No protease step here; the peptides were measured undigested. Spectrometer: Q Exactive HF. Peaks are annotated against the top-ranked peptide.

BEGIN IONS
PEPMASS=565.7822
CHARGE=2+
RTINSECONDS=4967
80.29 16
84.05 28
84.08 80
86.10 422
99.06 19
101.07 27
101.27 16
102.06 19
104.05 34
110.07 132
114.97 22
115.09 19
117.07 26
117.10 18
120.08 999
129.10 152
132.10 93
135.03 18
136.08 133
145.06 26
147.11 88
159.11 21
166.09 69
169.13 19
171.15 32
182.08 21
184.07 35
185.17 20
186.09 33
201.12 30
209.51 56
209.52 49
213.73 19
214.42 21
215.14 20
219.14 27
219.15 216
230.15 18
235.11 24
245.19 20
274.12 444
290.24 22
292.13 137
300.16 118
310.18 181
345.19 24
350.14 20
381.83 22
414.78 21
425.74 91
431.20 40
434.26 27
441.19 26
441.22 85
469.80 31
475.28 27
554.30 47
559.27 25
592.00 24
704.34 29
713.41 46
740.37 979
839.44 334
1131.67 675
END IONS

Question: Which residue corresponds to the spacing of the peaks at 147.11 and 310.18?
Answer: Delta = 163.07; match: tyrosine (Y) (residue mass 163.06).

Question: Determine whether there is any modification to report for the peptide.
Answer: No modifications to list.

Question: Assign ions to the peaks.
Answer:
- imm(E-H2O), 84.05
- imm(K-NH3), 84.08
- imm(L/I), 86.10
- imm(E), 102.06
- imm(M), 104.05
- a2, 117.07
- imm(F), 120.08
- y1-H2O, 129.10
- imm(Y), 136.08
- b2, 145.06
- y1, 147.11
- internal-SF, 235.11
- b3-H2O, 274.12
- b3, 292.13
- internal-GEL, 300.16
- y2, 310.18
- internal-GELM, 431.20
- y3, 441.22
- y4, 554.30
- y6, 740.37
- y7, 839.44

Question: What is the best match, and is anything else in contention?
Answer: GSFVGELMYK
Probability correct: 99%
Runners-up: none found

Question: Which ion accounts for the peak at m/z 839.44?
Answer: You are looking at y7 at m/z 839.44, which corresponds to the last 7 residues (VGELMYK), charge 1+.

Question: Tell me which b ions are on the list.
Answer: b2 and b3.

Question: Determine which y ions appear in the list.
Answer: y1, y2, y3, y4, y6 and y7.

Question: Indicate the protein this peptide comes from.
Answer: Electrogenic aspartate/glutamate antiporter SLC25A13, mitochondrial (SLC25A13, Q9UJS0), residues 363 to 372.